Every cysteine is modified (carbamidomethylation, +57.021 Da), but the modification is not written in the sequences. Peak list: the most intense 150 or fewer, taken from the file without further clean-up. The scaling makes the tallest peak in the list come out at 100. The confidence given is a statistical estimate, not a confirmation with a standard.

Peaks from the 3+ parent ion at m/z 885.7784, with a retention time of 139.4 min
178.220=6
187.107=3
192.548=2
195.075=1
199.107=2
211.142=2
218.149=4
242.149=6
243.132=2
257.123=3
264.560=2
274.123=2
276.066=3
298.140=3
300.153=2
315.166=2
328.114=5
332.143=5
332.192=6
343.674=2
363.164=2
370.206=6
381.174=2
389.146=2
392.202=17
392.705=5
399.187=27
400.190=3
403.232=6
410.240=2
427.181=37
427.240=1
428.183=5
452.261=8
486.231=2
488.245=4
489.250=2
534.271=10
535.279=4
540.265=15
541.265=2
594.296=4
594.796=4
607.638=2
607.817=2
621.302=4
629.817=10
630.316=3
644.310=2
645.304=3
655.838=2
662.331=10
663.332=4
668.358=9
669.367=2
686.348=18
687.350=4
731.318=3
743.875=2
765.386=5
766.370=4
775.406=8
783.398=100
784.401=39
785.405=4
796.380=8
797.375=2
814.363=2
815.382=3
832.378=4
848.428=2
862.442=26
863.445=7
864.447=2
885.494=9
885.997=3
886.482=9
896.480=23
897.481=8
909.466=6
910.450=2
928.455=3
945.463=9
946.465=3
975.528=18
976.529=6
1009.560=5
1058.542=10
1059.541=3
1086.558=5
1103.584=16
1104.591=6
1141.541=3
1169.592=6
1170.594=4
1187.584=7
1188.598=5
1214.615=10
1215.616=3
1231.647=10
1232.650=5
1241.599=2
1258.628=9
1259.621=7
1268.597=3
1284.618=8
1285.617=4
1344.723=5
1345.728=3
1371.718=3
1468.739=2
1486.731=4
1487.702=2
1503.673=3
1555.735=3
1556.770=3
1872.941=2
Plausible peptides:
1. KDGNASGTTLLEALDCILPPTRPTD	almost certain, 99%
Modifications: only the fixed ones
Monoisotopic mass: 2654.3221 Da
Precursor mass error: -3.3 ppm
Bonds covered: 15 of 24
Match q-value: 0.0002
Precursor neutral mass: 2654.313 Da
Specificity: one end was not made by the enzyme
Order not shown by the fragments: K1-A5, S6-T8, P20-T21, P23-D25
Peak assignments: 783.398 (y7); 784.401 (y7 isotope); 896.480 (y8); 686.348 (y6); 392.202 (y7^2); 629.817 (b13^2); 1058.542 (b11); 945.463 (b10); 1258.628 (b13); 1284.618 (y11); 897.481 (y8 isotope); 452.261 (internal PPTR); 1187.584 (b12); 1259.621 (b13 isotope); 1169.592 (y10); 1188.598 (b12 isotope); 332.143 (y3); 392.705 (y7^2 isotope); 765.386 (y7-H2O); 1009.560 (y9); 594.296 (b12^2); 1170.594 (y10 isotope); 1285.617 (y11 isotope); 621.302 (b13-NH3^2); 785.405 (y7 2nd isotope); 594.796 (b12^2 isotope); 687.350 (y6 isotope); 766.370 (y7-NH3); 832.378 (b9); 1486.731 (b15); 488.245 (y4); 630.316 (b13^2 isotope); 815.382 (b16-NH3^2); 928.455 (b18-NH3^2); 1059.541 (b11 isotope); 1371.718 (b14); 946.465 (b10 isotope); 731.318 (b8); 276.066 (internal DC); 1468.739 (y13); 1872.941 (b18); 389.146 (internal LDC); 814.363 (b9-H2O); 274.123 (internal CI); 343.674 (y6^2); 1241.599 (b13-NH3); 243.132 (internal LE); 743.875 (b15^2); 489.250 (y4 isotope); 300.153 (internal ALD); 486.231 (b5); 199.107 (internal PT); 211.142 (internal LP)

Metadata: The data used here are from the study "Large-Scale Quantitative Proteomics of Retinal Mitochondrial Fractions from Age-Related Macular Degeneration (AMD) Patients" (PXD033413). The sample comes from Homo sapiens. Sample conditions: material: retinal pigment epithelium, organelle-enriched fraction; clinical group: no AMD (Minnesota Grading System stage 1). Protease used: trypsin. Measured on Orbitrap Fusion Lumos.